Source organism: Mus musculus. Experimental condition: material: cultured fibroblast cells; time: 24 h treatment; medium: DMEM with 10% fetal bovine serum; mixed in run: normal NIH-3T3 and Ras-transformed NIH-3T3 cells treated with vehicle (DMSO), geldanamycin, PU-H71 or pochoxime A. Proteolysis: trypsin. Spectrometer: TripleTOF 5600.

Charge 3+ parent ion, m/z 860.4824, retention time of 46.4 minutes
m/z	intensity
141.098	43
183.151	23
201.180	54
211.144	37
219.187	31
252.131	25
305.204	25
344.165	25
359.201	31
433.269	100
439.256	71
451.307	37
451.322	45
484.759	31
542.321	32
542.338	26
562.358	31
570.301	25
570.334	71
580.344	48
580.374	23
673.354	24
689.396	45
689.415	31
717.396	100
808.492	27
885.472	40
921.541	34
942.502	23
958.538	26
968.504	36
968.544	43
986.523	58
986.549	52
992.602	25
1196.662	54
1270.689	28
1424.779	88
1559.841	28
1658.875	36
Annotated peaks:
451.322	y1 +K(+304.21)
921.541	y5
992.602	y6 +A
1270.689	y8 +DY
433.269	b1 +(+304.21)-Q
570.334	b2 +H
717.396	b3 +F
359.201	b3++
885.472	b5 +PA
986.523	b6 +T
1196.662	b8 +PL
1424.779	b10 +LD
1658.875	b12 +YA
562.358	y2-H2O
968.544	b6-H2O
484.759	b6-H2O++
942.502	b14-NH3++
542.338	a2
689.396	a3
958.538	a6
211.144	int(PL)
439.256	int(PLLD)
673.354	int(PLLDYA)
Rank 1: (+304.21)-QHFPATPLLDYALEVEK(+304.21) - 99%
Molecular formula: C106[13C]14H187N27[15N]2O33; Theoretical neutral mass: 2578.4256 Da; Share of listed intensity explained: 65%; Cleavages seen: 11 of 16; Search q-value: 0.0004; Protein match: ATP-citrate synthase (Acly, Q91V92); Position in protein: 986-1002; Organism: Mus musculus; Order taken from the database: P4-A5, P7-L8, L13-E16